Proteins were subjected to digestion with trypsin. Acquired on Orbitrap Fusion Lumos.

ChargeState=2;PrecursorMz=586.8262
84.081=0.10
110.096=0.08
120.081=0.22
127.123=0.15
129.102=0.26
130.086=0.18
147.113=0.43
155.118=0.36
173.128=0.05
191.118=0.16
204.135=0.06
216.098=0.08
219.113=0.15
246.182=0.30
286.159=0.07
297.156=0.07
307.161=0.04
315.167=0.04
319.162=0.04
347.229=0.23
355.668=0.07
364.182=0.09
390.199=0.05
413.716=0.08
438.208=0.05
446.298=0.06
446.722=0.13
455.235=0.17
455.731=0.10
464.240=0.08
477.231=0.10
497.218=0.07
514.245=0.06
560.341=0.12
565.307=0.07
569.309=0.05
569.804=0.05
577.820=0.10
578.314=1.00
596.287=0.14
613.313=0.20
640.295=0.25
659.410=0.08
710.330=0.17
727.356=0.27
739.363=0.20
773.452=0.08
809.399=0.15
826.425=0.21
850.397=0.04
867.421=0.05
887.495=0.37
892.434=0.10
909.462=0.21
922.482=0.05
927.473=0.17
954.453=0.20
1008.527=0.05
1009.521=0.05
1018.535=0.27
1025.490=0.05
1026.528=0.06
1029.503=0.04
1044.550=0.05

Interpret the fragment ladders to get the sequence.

Precursor record: m/z 586.8262 | charge 2+ | neutral mass 1171.638 Da.

y ladder, starting at 19.018 for water plus a proton, read from the C-terminus:
y1 147.113: +128.095 = K
y2 246.182: +99.069 = V
y3 347.229: +101.047 = T
y4 446.298: +99.069 = V
y5 560.341: +114.043 = N
y6 659.410: +99.069 = V
y7 773.452: +114.042 = N
y8 887.495: +114.043 = N
y9 1018.535: +131.040 = M
From the last y ion to the intact peptide (MH+): 154.11 = K with the terminal +26.02

b series, read from the N-terminus, beginning at a proton (1.007):
b1 155.118: +154.111 = K with the terminal +26.02
b2 286.159: +131.041 = M
b4 514.245: +228.086 = a gap (could be M + P, or N + N, in either order)
b5 613.313: +99.068 = V
b6 727.356: +114.043 = N
b7 826.425: +99.069 = V
b8 927.473: +101.048 = T
MH+ less water exceeds the last b ion by 227.16, corresponding to a gap (could be K + V, in either order)

The matched sequence, (+26.02)-KMNNVNVTVK, has a theoretical mass of 1171.638 Da.

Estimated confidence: fairly confident, 90%
Peak assignments: imm K-NH3 at 84.081; a1 at 127.123; y1-H2O at 129.102; y1-NH3 at 130.086; y1 at 147.113; b1 at 155.118; y2 at 246.182; b2 at 286.159; NVT-H2O internal at 297.156; b5++ at 307.161; NVT internal at 315.167; y3 at 347.229; b6-NH3++ at 355.668; b6++ at 364.182; b7++ at 413.716; y4 at 446.298; b8-H2O++ at 455.235; b8-NH3++ at 455.731; b8++ at 464.240; b4-NH3 at 497.218; b4 at 514.245; y5 at 560.341; p-H2O++ at 577.820; p-NH3++ at 578.314; b5-NH3 at 596.287; b5 at 613.313; y6 at 659.410; b6-NH3 at 710.330; b6 at 727.356; y7 at 773.452; b7-NH3 at 809.399; b7 at 826.425; y8 at 887.495; b8-H2O at 909.462; b8 at 927.473; b9-H2O at 1008.527; b9-NH3 at 1009.521; y9 at 1018.535